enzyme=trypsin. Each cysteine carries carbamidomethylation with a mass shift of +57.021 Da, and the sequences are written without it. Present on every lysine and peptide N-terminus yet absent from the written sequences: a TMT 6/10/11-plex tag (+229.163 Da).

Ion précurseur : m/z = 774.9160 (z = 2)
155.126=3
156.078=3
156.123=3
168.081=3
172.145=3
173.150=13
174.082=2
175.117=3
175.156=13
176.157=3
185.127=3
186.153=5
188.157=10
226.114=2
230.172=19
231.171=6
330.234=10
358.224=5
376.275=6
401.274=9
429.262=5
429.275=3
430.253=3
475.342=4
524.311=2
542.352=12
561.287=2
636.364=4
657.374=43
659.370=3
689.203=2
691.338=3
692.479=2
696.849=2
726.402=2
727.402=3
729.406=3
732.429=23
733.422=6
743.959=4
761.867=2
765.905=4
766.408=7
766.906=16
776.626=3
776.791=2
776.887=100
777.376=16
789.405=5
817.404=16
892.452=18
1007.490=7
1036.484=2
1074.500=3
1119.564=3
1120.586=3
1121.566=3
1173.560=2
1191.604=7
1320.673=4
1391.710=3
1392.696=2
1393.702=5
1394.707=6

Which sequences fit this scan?
QALDCPCVK
Match probability: 99%

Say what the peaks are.
376.28 is y(1); 475.34 is y(2); 732.43 is y(4); 892.45 is y(5); 1007.49 is y(6); 1120.59 is y(7); 1191.60 is y(8); 358.22 is b(1); 429.26 is b(2); 542.35 is b(3); 657.37 is b(4); 817.40 is b(5); 1074.50 is b(7); 1173.56 is b(8); 330.23 is a(1); 401.27 is a(2); 765.91 is prec-H2O++; 766.41 is prec-NH3++; 230.17 is cleaved tag

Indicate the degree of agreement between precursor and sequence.
Theoretical m/z = 774.9176, thus error = -2.0 ppm.

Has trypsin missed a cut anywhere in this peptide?
Missed cleavages: none.

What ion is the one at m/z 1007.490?
The signal at m/z 1007.490 is annotated y(6): the last 6 residues (DCPCVK), charge 1+.